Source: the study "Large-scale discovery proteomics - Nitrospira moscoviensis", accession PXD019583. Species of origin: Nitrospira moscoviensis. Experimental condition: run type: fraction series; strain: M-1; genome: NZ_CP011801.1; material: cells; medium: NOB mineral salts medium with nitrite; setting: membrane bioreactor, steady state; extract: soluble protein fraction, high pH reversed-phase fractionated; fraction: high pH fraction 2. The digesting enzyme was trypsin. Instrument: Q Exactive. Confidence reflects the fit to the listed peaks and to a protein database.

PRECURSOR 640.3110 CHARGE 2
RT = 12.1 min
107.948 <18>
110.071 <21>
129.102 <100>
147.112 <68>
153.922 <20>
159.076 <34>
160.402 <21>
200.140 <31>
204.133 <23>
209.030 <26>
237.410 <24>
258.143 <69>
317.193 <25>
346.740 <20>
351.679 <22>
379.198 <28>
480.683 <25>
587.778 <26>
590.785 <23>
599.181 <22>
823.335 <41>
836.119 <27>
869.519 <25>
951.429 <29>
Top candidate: TGVAKEEADTMK (prob. 0.99)
Theoretical neutral mass: 1278.6126 Da
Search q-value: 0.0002
Species: Nitrospira moscoviensis
Measured neutral mass: 1278.607 Da
Peaks accounted for: y_1-H2O at 129.102, y_1 at 147.112, b_2 at 159.076, b_3 at 258.143, y_3 at 379.198, y_7 at 823.335, y_8 at 951.429